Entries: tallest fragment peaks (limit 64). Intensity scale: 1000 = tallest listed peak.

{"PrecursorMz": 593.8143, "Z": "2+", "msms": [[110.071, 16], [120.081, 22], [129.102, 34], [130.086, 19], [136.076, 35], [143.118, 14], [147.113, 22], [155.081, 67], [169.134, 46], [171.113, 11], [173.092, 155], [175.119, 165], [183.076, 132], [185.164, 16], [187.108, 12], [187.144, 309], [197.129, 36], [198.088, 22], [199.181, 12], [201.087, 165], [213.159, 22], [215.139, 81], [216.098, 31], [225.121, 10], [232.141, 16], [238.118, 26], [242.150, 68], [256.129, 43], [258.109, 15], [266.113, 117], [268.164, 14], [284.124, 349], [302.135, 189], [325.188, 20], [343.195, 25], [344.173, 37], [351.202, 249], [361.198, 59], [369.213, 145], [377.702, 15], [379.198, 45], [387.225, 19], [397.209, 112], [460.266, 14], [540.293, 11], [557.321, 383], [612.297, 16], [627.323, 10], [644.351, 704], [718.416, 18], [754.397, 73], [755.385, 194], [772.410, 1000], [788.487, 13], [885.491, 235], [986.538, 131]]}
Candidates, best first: {"EATIQSPVWR": "almost certain, 99%"}
Theoretical neutral mass: 1185.6142 Da; Protein's organism: Brachypodium distachyon; Order not shown by the fragments: E1-A2
Explained peaks: [(169.13, "int PV-CO"), (173.09, "a2"), (175.12, "y1"), (183.08, "b2-H2O"), (187.14, "int TI-CO"), (197.13, "int PV"), (198.09, "int QS-H2O"), (201.09, "b2"), (215.14, "int TI"), (216.10, "int QS"), (242.15, "int IQ"), (284.12, "b3-H2O"), (302.14, "b3"), (325.19, "int TIQ-H2O"), (343.20, "int TIQ"), (344.17, "y2-NH3"), (361.20, "y2"), (377.70, "y6-H2O 2+"), (397.21, "b4-H2O"), (460.27, "y3"), (540.29, "y4-NH3"), (557.32, "y4"), (612.30, "b6-H2O"), (627.32, "y5-NH3"), (644.35, "y5"), (754.40, "y6-H2O"), (755.39, "y6-NH3"), (772.41, "y6"), (885.49, "y7"), (986.54, "y8")]

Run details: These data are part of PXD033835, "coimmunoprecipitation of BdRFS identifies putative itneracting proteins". The origin of the sample is Brachypodium distachyon. The sample: material: leaf; health: healthy; extract: co-immunoprecipitation eluate, in-gel trypsin digest. The digest was prepared with trypsin. For these measurements the instrument was Q Exactive HF. The peak lists were processed by MaxQuant, which moves fragments of known charge to their 1+ m/z.